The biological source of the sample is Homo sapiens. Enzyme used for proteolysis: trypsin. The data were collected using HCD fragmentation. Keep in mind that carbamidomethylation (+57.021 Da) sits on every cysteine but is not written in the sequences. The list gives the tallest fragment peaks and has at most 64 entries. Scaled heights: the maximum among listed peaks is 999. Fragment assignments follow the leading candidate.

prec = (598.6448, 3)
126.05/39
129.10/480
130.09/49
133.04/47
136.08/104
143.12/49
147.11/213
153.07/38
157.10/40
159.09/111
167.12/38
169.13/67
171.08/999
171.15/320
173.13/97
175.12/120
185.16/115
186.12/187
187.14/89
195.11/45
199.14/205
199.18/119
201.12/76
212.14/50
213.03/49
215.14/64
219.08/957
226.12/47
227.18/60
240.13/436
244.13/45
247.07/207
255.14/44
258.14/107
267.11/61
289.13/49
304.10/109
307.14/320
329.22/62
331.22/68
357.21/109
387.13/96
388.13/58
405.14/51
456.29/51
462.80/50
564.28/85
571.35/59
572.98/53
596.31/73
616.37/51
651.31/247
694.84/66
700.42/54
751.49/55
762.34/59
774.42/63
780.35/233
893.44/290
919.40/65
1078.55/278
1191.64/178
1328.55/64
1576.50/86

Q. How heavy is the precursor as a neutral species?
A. Result 1792.913 Da; calc: (m/z − 1.00728) × 3.

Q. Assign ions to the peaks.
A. {"147.11": "y1", "307.14": "y2", "564.28": "y5", "651.31": "y6", "780.35": "y7", "893.44": "y8", "1078.55": "y10", "1191.64": "y11", "774.42": "y15++", "247.07": "b2", "304.10": "b3", "405.14": "b4", "129.10": "y1-H2O", "130.09": "y1-NH3", "289.13": "y2-H2O", "762.34": "y7-H2O", "387.13": "b4-H2O", "219.08": "a2", "240.13": "internal GTV-H2O", "258.14": "internal GTV", "357.21": "internal GTVV", "133.04": "immonium C(cam)"}

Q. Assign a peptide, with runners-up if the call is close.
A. DMGTVVLGKLESGSICK (confidence 0.99)